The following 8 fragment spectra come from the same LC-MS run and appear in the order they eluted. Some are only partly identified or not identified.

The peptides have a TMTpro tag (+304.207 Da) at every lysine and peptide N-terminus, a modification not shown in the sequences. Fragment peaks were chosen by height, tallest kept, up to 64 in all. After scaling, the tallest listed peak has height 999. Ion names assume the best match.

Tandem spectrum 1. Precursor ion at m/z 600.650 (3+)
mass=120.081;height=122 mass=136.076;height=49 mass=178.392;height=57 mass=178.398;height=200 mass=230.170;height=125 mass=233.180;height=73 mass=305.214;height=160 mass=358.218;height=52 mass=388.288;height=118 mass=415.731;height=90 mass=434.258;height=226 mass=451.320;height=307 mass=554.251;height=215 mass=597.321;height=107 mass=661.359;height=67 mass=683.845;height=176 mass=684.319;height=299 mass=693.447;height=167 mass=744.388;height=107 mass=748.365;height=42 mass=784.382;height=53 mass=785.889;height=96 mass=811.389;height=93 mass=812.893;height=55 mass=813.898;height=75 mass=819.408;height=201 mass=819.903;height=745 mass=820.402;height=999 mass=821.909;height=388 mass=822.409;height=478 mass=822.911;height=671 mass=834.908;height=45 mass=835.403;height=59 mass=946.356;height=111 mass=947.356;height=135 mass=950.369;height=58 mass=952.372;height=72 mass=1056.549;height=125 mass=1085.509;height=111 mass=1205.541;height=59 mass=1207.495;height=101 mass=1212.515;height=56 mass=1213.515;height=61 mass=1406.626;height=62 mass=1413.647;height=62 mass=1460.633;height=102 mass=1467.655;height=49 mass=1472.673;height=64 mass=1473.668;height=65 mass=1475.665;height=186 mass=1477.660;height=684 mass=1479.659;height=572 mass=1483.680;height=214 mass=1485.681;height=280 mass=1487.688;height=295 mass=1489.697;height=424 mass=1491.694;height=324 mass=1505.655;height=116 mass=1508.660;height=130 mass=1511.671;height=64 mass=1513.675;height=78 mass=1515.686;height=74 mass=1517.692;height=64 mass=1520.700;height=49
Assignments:
- y1 +K, 451.320
- y3 +LE, 693.447
- y4^2 +D(na), 415.731
- y6 +PE, 1056.549
- y8^2 +YF, 683.845
- b1 +E, 434.258
- b2 +Y, 597.321
- b3 +F, 744.388
- imm(F), 120.081
- imm(Y), 136.076
- cleaved tag, 305.214
Peptide candidates:
#1 EYFPEDLEK, carrying a sodium ion in place of a proton (+21.982 Da) at an undetermined site (confidence 40%)

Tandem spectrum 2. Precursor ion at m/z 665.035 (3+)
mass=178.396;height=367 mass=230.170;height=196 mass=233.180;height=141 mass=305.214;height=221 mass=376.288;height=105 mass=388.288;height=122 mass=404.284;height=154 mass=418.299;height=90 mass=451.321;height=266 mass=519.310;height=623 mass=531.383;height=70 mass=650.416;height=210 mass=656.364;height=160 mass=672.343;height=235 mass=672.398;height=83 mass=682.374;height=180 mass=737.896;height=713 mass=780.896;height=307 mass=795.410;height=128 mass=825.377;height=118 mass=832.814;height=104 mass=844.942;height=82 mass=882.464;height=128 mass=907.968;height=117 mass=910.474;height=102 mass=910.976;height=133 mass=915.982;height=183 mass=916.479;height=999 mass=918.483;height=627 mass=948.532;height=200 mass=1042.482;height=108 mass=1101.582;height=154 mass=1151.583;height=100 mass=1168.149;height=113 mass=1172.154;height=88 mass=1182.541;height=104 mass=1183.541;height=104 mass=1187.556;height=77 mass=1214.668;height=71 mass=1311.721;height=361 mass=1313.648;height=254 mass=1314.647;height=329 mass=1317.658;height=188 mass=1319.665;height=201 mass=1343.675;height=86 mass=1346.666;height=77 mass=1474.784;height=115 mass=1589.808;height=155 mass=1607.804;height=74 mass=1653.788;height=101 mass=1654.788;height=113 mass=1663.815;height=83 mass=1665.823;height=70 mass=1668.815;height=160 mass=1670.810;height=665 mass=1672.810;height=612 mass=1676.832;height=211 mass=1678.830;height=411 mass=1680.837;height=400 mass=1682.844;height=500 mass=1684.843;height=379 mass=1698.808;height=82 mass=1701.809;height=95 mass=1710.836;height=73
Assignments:
- y1 +K, 451.321
- y3 +AQ, 650.416
- y7, 1101.582
- y8 +I, 1214.668
- y9 +P, 1311.721
- y9^2, 656.364
- y10 +Y, 1474.784
- y10^2, 737.896
- y11 +D, 1589.808
- y11^2, 795.410
- b1 +V, 404.284
- b2 +D, 519.310
- b3 +Y, 682.374
- b9, 1343.675
- a1, 376.288
- cleaved tag, 305.214
Peptide candidates:
#1 VDYPISLNDAQK plus a sodium ion in place of a proton (+21.982 Da), site not determined (confidence 90%)
From protein: Protein SIS1 (SIS1, P25294)
Protein's organism: Saccharomyces cerevisiae

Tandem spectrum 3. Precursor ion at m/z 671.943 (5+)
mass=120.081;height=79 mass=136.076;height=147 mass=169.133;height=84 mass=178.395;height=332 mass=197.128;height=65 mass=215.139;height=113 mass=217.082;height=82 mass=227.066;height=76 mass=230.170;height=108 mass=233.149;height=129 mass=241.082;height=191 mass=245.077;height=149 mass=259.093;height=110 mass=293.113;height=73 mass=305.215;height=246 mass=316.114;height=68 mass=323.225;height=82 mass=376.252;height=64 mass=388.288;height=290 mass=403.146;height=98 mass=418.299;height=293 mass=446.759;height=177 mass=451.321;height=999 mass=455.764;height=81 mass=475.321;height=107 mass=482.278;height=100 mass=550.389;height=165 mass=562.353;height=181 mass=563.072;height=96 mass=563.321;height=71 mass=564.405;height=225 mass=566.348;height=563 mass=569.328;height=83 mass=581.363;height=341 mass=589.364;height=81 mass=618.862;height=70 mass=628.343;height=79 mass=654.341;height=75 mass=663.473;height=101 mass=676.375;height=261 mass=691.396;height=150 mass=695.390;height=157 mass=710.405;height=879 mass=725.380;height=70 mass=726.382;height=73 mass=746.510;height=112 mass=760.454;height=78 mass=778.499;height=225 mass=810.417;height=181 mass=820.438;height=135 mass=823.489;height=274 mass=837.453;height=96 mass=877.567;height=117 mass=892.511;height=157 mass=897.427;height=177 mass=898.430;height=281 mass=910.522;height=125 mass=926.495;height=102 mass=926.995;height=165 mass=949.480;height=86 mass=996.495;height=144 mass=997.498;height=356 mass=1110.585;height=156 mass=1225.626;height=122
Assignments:
- y1 +K, 451.321
- y2 +D, 566.348
- y3 +E, 695.390
- y4 +D, 810.417
- b1 +L, 418.299
- b2 +Y, 581.363
- b3 +E, 710.405
- b4 +L, 823.489
- b5 +S, 910.522
- b8 +AED, 1225.626
- b5-18, 892.511
- AED internal, 316.114
- SAED internal, 403.146
- EKE internal, 691.396
- EKEE internal, 820.438
- imm(Y), 136.076
- cleaved tag, 305.215
Peptide candidates:
#1 LYELSAEDLEKEEEEEDEDK picked at isotope +1 (confidence 99%)
Modified residues: only the fixed ones
From protein: Signal transduction protein MDG1 (MDG1, P53885)
Protein's organism: Saccharomyces cerevisiae

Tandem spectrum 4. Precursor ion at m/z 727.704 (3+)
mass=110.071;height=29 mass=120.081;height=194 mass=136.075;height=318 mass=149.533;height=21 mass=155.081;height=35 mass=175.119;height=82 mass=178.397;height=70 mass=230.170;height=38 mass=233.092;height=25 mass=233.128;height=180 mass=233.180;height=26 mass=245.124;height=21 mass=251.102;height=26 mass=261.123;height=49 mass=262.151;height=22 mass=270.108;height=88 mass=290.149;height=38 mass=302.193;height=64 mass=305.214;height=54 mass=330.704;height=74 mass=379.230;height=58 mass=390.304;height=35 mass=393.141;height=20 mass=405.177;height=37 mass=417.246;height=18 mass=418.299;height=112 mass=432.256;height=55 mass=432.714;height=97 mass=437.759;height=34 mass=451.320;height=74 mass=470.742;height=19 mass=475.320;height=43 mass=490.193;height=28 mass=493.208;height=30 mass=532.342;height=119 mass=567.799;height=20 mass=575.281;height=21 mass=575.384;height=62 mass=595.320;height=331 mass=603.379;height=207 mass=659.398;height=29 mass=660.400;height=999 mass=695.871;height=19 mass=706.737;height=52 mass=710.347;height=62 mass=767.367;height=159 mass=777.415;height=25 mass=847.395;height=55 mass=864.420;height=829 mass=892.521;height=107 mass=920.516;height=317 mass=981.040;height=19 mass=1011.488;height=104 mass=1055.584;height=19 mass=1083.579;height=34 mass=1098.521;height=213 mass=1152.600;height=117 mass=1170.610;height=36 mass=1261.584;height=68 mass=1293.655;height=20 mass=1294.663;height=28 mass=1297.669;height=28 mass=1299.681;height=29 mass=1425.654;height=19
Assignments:
- y1 +R, 175.119
- y2 +S, 262.151
- y4 +GI, 432.256
- y5 +Y, 595.320
- y6 +D, 710.347
- y7 +G, 767.367
- y8 +P, 864.420
- y8^2, 432.714
- y9 +F, 1011.488
- y10 +S, 1098.521
- y11 +Y, 1261.584
- b1 +L, 418.299
- b2 +G, 475.320
- b3 +G, 532.342
- b4 +A, 603.379
- b5 +G, 660.400
- b7 +PY, 920.516
- b8 +Y, 1083.579
- b9 +S, 1170.610
- y2-17, 245.124
- y8-17, 847.395
- b9-18, 1152.600
- b10-18, 1299.681
- a1, 390.304
- a4, 575.384
- a7, 892.521
- a8, 1055.584
- GP internal, 155.081
- YS-18 internal, 233.092
- PY-28 internal, 233.128
- YS internal, 251.102
- PY internal, 261.123
- PGD internal, 270.108
- GDYG internal, 393.141
- PGDYG internal, 490.193
- imm(F), 120.081
- imm(Y), 136.075
- cleaved tag, 305.214
Peptide candidates:
#1 LGGAGPYYSFPGDYGISR (confidence 99%)
Modified residues: only the fixed ones
From protein: Repressible acid phosphatase (PHO5, P00635)
Protein's organism: Saccharomyces cerevisiae

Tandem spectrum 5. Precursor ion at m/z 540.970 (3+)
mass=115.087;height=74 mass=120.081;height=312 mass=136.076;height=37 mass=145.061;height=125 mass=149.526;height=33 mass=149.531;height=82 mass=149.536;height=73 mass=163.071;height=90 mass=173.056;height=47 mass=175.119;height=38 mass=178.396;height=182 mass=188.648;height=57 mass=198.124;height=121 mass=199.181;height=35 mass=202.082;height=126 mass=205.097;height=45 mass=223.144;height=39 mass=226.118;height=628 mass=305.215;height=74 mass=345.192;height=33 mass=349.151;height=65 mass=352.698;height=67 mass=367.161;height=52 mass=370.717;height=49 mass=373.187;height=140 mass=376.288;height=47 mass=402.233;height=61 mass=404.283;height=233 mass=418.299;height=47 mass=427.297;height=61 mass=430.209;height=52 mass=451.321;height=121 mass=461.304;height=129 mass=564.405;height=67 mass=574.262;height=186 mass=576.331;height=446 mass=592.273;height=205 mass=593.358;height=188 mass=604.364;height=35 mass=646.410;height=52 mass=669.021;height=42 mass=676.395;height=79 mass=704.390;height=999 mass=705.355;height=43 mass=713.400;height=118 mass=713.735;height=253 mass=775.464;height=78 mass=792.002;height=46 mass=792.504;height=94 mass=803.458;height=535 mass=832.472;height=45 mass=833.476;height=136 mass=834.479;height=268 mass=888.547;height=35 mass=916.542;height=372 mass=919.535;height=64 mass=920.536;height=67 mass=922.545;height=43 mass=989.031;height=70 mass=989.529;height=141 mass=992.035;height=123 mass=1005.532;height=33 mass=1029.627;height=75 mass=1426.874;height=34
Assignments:
- y2 +GS, 163.071
- y4 +FG, 367.161
- y6 +PQ, 592.273
- y7 +I, 705.355
- b1 +V, 404.283
- b2 +G, 461.304
- b3 +D, 576.331
- b4 +Q, 704.390
- b5 +V, 803.458
- b6 +L, 916.542
- b7 +I, 1029.627
- y2-18, 145.061
- y3-18, 202.082
- y4-18, 349.151
- y6-18, 574.262
- a1, 376.288
- a4, 676.395
- a5, 775.464
- a6, 888.547
- GD internal, 173.056
- PQ-28 internal, 198.124
- FG internal, 205.097
- PQ internal, 226.118
- PQF internal, 373.187
- PQFG internal, 430.209
- imm(F), 120.081
- cleaved tag, 305.215
Peptide candidates:
#1 VGDQVLIPQFGGS (confidence 99%)
Modified residues: only the fixed ones
From protein: 10 kDa heat shock protein, mitochondrial (HSP10, P38910)
Protein's organism: Saccharomyces cerevisiae

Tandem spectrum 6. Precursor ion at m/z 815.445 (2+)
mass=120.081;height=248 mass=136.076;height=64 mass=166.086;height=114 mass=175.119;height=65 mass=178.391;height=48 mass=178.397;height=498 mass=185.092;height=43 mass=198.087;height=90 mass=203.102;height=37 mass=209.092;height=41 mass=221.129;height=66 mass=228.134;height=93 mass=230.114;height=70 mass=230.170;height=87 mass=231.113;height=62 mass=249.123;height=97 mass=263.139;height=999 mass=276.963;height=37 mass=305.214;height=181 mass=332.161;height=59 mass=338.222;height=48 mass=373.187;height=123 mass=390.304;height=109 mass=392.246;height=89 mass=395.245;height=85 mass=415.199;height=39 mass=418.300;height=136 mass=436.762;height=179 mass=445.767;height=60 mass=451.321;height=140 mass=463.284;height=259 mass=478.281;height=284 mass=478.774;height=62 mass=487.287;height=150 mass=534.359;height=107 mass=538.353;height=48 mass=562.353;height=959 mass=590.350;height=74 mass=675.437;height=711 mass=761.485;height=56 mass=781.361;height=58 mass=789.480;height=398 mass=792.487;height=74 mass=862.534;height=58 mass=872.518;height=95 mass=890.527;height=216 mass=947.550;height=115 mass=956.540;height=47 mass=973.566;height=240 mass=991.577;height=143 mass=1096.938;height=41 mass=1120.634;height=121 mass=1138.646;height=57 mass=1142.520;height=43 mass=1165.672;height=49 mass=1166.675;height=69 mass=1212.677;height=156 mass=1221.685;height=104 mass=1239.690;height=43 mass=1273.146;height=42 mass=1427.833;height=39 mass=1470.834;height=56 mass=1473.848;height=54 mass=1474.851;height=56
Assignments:
- y1 +F, 166.086
- y2 +P, 263.139
- b1 +S, 392.246
- b2 +A, 463.284
- b3 +V, 562.353
- b4 +L, 675.437
- b5 +N, 789.480
- b6 +T, 890.527
- b7 +T, 991.577
- b8 +F, 1138.646
- b9 +T, 1239.690
- y3-18, 373.187
- b6-18, 872.518
- b7-18, 973.566
- b8-18, 1120.634
- b9-18, 1221.685
- a3, 534.359
- a5, 761.485
- a6, 862.534
- TT-18 internal, 185.092
- TT internal, 203.102
- TF-28 internal, 221.129
- LN internal, 228.134
- TQ internal, 230.114
- TF-18 internal, 231.113
- TF internal, 249.123
- imm(F), 120.081
- cleaved tag, 305.214
Peptide candidates:
#1 SAVLNTTFTQPF (confidence 99%)
Modified residues: only the fixed ones
From protein: Non-selective voltage-gated ion channel 1 (POR1, P04840)
Protein's organism: Saccharomyces cerevisiae

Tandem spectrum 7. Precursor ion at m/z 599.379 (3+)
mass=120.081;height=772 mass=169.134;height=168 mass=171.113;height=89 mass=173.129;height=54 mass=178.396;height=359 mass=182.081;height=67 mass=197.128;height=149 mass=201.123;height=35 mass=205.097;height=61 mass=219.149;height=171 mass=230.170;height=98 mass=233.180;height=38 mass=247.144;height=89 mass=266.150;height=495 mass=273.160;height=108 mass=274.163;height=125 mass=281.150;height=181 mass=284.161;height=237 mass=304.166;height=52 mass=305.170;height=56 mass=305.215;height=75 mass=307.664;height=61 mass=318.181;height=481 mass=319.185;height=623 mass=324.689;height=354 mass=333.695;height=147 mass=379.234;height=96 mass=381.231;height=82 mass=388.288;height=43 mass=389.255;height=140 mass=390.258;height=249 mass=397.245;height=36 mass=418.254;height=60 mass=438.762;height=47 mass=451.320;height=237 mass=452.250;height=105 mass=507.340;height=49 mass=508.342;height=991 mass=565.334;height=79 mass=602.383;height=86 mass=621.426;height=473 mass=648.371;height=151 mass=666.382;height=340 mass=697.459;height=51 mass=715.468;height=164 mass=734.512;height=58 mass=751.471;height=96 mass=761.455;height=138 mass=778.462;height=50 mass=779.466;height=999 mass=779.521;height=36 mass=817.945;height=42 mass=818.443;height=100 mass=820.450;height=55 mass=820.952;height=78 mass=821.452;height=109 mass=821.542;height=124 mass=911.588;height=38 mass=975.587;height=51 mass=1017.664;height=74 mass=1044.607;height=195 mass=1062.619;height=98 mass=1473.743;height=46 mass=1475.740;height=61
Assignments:
- y1 +K, 451.320
- y2 +G, 508.342
- y3 +L, 621.426
- y4 +I, 734.512
- y5 +S, 821.542
- y7 +PV, 1017.664
- b1 +M(ox), 452.250
- b2 +I, 565.334
- b3 +T, 666.382
- b4 +I, 779.466
- b6 +PV, 975.587
- b7 +S, 1062.619
- b3-64, 602.383
- b3-18, 648.371
- b4-64, 715.468
- b4-18, 761.455
- b6-64, 911.588
- b7-18, 1044.607
- a4, 751.471
- PVS-18 internal, 266.150
- PVS internal, 284.161
- IPVS internal, 397.245
- cleaved tag, 305.215
Peptide candidates:
#1 M(ox)ITIPVSILGK (confidence 99%)
Modified residues: oxidation on M1
From protein: Large ribosomal subunit protein uL24m (MRPL40, P36534)
Protein's organism: Saccharomyces cerevisiae

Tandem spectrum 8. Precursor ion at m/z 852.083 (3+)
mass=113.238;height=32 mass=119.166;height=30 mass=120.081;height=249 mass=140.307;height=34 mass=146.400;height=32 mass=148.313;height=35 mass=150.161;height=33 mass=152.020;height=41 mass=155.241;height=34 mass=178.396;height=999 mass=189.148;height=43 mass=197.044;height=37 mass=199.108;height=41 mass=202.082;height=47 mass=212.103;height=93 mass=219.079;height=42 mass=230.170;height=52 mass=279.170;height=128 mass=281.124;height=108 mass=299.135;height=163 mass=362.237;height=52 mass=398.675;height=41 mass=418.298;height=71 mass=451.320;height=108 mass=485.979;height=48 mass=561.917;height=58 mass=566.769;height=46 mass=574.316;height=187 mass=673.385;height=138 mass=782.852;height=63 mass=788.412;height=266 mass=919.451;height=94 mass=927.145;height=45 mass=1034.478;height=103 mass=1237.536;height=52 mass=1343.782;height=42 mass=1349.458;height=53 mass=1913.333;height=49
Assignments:
- y2 +FI, 279.170
- b1 +G, 362.237
- b3 +PD, 574.316
- b4 +V, 673.385
- b5 +D, 788.412
- b6 +M, 919.451
- b7 +D, 1034.478
- PNS-18 internal, 281.124
- PNS internal, 299.135
- imm(F), 120.081
Peptide candidates:
#1 GPDVDMDNSN(deam)VDVVTPNSIFI picked at isotope +1 (confidence 40%)
#2 GPDVDMDN(deam)SNVDVVTPNSIFI picked at isotope +1 (confidence 30%)
#3 GPDVDMDNSNVDVVTPN(deam)SIFI picked at isotope +1 (confidence 20%)
From protein: Translation machinery-associated protein 17 (TMA17, Q12513)
Protein's organism: Saccharomyces cerevisiae

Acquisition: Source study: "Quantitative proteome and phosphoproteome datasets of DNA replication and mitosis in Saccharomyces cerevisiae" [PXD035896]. Derived from Saccharomyces cerevisiae. The study profiles proteome and phosphoproteome changes during S-phase progression and mitotic arrest in budding yeast. Triplicate cultures were synchronized in G1 with alpha factor and released into fresh medium (harvested at 30 and 40 min, early and late S-phase) or into nocodazole (harvested at 90 min, mitotic arrest). Samples were multiplexed with TMT isobaric tags. Proteolytic enzyme: trypsin. MS/MS fragmentation: HCD.